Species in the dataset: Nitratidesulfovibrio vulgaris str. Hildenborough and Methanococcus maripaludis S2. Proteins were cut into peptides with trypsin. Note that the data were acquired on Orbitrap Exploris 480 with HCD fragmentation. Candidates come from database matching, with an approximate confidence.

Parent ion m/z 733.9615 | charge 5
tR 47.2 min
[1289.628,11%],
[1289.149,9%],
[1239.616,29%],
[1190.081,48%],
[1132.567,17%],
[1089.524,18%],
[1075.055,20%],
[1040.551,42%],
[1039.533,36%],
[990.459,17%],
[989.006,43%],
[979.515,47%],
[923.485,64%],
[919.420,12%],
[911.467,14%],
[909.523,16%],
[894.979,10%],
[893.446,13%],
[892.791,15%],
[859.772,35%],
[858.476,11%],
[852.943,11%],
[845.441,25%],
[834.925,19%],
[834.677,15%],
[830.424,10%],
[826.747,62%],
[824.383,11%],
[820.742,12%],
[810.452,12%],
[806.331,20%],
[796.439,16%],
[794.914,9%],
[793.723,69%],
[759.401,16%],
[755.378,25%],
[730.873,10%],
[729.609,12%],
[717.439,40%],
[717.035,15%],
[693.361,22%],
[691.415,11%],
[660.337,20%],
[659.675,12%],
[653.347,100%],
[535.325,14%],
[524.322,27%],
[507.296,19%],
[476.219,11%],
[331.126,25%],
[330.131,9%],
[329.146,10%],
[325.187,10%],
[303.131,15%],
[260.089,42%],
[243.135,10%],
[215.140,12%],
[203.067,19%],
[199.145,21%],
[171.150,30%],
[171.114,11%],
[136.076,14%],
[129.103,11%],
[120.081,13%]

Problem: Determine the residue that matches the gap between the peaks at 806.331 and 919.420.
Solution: A difference of 113.089 is observed; it matches leucine or isoleucine (L/I), residue mass 113.084.

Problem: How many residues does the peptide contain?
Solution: 35 residues long.

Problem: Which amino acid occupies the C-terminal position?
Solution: K, lysine.

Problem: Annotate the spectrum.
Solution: {"y7+": 796.439, "y8+": 911.467, "y11+": 1239.616, "y14++": 794.914, "y15++": 845.441, "y16++": 894.979, "y17++": 923.485, "y18++": 989.006, "y18+++": 659.675, "y19++": 1039.533, "y19+++": 693.361, "y20++": 1075.055, "y20+++": 717.035, "y21++": 1132.567, "y21+++": 755.378, "y22++": 1190.081, "y22+++": 793.723, "y23+++": 826.747, "y24++": 1289.149, "y24+++": 859.772, "y25+++": 892.791, "b2+": 203.067, "b3+": 260.089, "b4+": 331.126, "b8+": 806.331, "b9+": 919.420, "b10+": 990.459, "b11+": 1089.524, "y1-H2O+": 129.103, "y8-H2O+": 893.446, "a4+": 303.131, "int(AV)": 171.114, "int(VV-CO)": 171.150, "int(VV)": 199.145, "int(VDD)": 330.131, "int(PTYN)": 476.219, "int(PTYNLA)": 660.337, "immonium Y": 136.076}

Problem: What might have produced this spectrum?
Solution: SDGAPTYNLAVVVDDATMGVTHVLRGDDHLSNTPK [0.90]

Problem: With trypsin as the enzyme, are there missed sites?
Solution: Cleavage was missed after R25, for a total of 1.